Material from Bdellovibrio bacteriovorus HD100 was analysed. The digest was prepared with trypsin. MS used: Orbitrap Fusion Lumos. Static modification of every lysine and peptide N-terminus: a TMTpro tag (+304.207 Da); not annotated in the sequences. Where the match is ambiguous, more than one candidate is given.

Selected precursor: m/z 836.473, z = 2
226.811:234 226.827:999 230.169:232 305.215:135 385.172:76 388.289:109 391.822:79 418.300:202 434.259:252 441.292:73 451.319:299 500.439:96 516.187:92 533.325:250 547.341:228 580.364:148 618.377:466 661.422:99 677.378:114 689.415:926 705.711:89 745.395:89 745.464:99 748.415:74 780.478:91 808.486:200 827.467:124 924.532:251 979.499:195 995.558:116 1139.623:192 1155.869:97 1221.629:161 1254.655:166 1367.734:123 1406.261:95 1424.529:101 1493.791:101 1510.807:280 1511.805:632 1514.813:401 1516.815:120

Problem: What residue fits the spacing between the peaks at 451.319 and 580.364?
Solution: The spacing comes out at 129.045. That corresponds to glutamate (E), residue mass 129.043.

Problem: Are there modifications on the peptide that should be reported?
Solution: Modifications to report: none.

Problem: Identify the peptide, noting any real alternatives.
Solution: LDGSAGSSLEK
Estimated probability: 99%
Alternatives: none in contention

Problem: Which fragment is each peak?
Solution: y1 451.319 | y5++ 434.259 | y6 924.532 | b2 533.325 | b1 418.300 | b8 979.499 | y9 1139.623 | y10 1254.655 | b10 1221.629 | y2 580.364 | cleaved tag 305.215 | p-H2O++ 827.467 | b4 677.378 | y4 780.478 | b5 748.415

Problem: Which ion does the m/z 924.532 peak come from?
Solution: The ion observed at m/z 924.532 is y6. It represents the last 6 residues (GSSLEK), charge 1+.

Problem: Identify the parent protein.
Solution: Aspartate carbamoyltransferase (pyrB, Q6MPJ8), residues 74 to 84.